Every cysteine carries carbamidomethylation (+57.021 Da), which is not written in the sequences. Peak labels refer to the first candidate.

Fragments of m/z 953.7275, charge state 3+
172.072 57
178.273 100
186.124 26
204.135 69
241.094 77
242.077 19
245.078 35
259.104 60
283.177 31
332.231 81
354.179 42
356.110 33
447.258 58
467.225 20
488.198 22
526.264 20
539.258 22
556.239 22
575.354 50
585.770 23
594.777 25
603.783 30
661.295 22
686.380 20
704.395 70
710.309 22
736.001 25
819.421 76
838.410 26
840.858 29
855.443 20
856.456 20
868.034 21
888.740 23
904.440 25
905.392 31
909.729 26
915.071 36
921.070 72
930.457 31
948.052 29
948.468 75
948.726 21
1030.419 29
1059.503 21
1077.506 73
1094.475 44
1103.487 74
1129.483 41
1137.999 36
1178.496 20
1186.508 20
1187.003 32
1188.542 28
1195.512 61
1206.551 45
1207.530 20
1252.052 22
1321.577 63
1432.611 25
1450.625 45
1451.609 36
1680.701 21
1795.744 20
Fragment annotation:
  204.135 y2 +GK
  332.231 y3 +K
  447.258 y4 +D
  575.354 y5 +K
  704.395 y6 +E
  819.421 y7 +D
  948.468 y8 +E
  1077.506 y9 +E
  539.258 y9^2
  1206.551 y10 +E
  603.783 y10^2
  1321.577 y11 +D
  661.295 y11^2
  1450.625 y12 +E
  1680.701 y14 +TE
  840.858 y14^2
  1795.744 y15 +D
  1103.487 y19^2
  172.072 b2 +NG
  259.104 b3 +S
  186.124 y2-H2O
  686.380 y6-H2O
  930.457 y8-H2O
  1059.503 y9-H2O
  1188.542 y10-H2O
  594.777 y10-H2O^2
  1432.611 y12-H2O
  1094.475 y19-H2O^2
  1137.999 y20-H3PO4^2
  1195.512 y21-H3PO4^2
  1252.052 y22-H3PO4^2
  241.094 b3-H2O
  242.077 b3-NH3
  354.179 b4-H2O
  556.239 b6-H3PO4
  710.309 b8-H3PO4
  838.410 b9-H3PO4
  921.070 precursor-H3PO4^3
  948.052 precursor-NH3^3
  245.078 internal ED
  283.177 internal PGK
  488.198 internal DEKD
  526.264 internal PGKQD
  1451.609 y12+i
Peptide call: NGSLDS[+79.9663]PGKQDTEEDEEEDEKDKGK
Est. probability: 99%
PTMs: phosphorylation on S6; Molecular formula: C110H176N31O56P; Monoisotopic mass: 2858.1615 Da; Error: -0.3 ppm; Explained intensity: 76%; Bonds covered: 16 of 24; Neutral mass: 2858.161 Da; Residues whose order the peaks leave open: N1-G2, L4-S6, P7-Q10, T12-E13, G24-K25

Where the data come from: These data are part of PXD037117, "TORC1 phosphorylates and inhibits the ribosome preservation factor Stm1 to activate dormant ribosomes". Organisms in this study: Saccharomyces cerevisiae and Homo sapiens. Note that the instrument was Orbitrap Fusion Lumos.